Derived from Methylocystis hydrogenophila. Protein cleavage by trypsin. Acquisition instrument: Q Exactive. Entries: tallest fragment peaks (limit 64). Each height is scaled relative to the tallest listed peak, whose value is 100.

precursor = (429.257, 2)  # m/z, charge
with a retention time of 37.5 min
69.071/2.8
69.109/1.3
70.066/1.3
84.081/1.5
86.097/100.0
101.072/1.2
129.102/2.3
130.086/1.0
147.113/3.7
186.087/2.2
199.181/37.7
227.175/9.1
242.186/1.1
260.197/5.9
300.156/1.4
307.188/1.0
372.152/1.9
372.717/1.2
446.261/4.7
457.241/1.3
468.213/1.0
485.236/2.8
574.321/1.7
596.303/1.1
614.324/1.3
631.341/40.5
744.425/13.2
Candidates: {"ILGQGELK": "99%"}
Mods: none | Molecular formula: C38H68N10O12 | Calculated monoisotopic mass: 856.5018 Da | Cleavages seen: 6 of 7 | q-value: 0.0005 | Order not fixed by the main ion series: G5-E6
Assigned peaks:
69.071/2.8 "none"
69.109/1.3 "none"
70.066/1.3 "none"
84.081/1.5 "immonium K-NH3"
86.097/100.0 "immonium L/I"
101.072/1.2 "immonium Q"
129.102/2.3 "y1-H2O"
130.086/1.0 "y1-NH3"
147.113/3.7 "y1"
186.087/2.2 "int(GQ)"
199.181/37.7 "a2"
227.175/9.1 "b2"
242.186/1.1 "y2-H2O"
260.197/5.9 "y2"
300.156/1.4 "int(GEL)"
307.188/1.0 "none"
372.152/1.9 "int(GQGE)"
372.717/1.2 "y7++"
446.261/4.7 "y4"
457.241/1.3 "none"
468.213/1.0 "none"
485.236/2.8 "none"
574.321/1.7 "y5"
596.303/1.1 "none"
614.324/1.3 "none"
631.341/40.5 "y6"
744.425/13.2 "y7"